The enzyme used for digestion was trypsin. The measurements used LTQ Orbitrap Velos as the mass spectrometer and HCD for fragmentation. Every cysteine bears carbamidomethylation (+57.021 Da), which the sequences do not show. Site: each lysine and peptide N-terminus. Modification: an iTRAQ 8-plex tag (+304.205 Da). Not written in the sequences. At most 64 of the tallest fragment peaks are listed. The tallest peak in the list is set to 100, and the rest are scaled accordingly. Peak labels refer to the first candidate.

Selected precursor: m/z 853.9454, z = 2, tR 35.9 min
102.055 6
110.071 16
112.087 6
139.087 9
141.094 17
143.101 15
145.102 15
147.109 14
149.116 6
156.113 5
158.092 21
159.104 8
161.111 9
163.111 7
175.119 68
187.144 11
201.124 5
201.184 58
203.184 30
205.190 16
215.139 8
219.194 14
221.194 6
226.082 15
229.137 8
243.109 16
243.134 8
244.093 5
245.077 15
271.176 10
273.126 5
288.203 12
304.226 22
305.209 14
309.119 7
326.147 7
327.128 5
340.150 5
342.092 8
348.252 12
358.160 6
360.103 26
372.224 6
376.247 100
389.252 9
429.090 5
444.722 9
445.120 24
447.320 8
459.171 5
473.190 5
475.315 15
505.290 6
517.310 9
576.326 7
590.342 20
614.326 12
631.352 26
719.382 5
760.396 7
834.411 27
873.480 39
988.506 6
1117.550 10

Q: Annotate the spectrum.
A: 376.247 is b1; 175.119 is y1; 873.480 is y7; 834.411 is b5; 360.103 is int DED; 631.352 is y5; 158.092 is y1-NH3; 590.342 is b3; 243.109 is int NQ; 245.077 is int DE; 475.315 is b2; 226.082 is int EN-H2O; 305.209 is intact tag; 288.203 is y2; 348.252 is a1; 614.326 is y5-NH3; 187.144 is int TL-CO; 1117.550 is y9; 271.176 is y2-NH3; 517.310 is y4; 389.252 is y3; 215.139 is int TL; 447.320 is a2; 243.134 is int LE; 342.092 is int DED-H2O; 760.396 is y6; 988.506 is y8; 358.160 is int EDL; 102.055 is immonium E; 112.087 is immonium R-NH3; 372.224 is y3-NH3; 473.190 is int DEDL; 244.093 is int EN; 340.150 is int EDL-H2O; 719.382 is b4; 459.171 is int VDED

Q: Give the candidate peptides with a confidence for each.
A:
- AVDEDLENQTLR [99%]

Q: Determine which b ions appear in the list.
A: b1, b2, b3, b4 and b5.

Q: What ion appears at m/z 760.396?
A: For m/z 760.396, the assignment is y6: the last 6 residues (ENQTLR), charge 1+.

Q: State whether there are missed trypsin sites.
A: Missed sites: 0.